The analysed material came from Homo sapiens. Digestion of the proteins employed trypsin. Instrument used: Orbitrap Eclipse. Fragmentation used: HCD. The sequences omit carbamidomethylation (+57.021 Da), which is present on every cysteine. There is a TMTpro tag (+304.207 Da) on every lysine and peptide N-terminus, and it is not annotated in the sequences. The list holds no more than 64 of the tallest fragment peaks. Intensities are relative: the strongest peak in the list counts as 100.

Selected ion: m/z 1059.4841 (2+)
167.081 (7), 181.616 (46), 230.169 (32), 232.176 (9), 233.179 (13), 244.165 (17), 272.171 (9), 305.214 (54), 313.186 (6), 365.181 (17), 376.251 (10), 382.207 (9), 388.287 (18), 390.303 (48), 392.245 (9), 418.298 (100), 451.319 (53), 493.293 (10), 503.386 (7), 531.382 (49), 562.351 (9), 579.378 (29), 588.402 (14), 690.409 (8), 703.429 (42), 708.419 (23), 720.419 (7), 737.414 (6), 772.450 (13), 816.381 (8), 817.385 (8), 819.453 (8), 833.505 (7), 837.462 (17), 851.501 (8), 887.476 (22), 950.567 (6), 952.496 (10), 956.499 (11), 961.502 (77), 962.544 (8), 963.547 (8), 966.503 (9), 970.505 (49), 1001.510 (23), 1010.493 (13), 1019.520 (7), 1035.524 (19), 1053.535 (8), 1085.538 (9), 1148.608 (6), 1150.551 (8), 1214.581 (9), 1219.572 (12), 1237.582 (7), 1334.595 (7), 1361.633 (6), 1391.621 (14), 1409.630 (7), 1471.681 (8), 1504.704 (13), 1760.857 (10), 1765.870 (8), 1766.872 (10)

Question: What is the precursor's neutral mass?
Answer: 2116.954 Da. Working: subtract the proton mass 1.00728 from the m/z, then multiply by 2.

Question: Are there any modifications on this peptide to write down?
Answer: Yes. To report: phosphorylation on S5 and phosphorylation on S7.

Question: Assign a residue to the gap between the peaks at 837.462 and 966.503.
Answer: Spacing 129.041 -> glutamate (E), residue mass 129.043.

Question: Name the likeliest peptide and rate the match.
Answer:
1. LLGDS[Phospho]DS[Phospho]EEEQK | secure, 99%

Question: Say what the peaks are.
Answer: 451.319 y1+, 579.378 y2+, 708.419 y3+, 837.462 y4+, 966.503 y5+, 418.298 b1+, 531.382 b2+, 588.402 b3+, 703.429 b4+, 562.351 y2-NH3+, 690.409 y3-H2O+, 819.453 y4-H2O+, 1035.524 y6-H3PO4+, 1150.551 y7-H3PO4+, 772.450 b5-H3PO4+, 887.476 b6-H3PO4+, 390.303 a1+, 503.386 a2+, 1010.493 precursor-H3PO4++, 305.214 cleaved tag

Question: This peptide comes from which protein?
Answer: HIRA-interacting protein 3 (HIRIP3, Q9BW71), residues 285 to 296.

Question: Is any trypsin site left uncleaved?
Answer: Zero.

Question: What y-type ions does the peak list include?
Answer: y1, y2, y3, y4 and y5.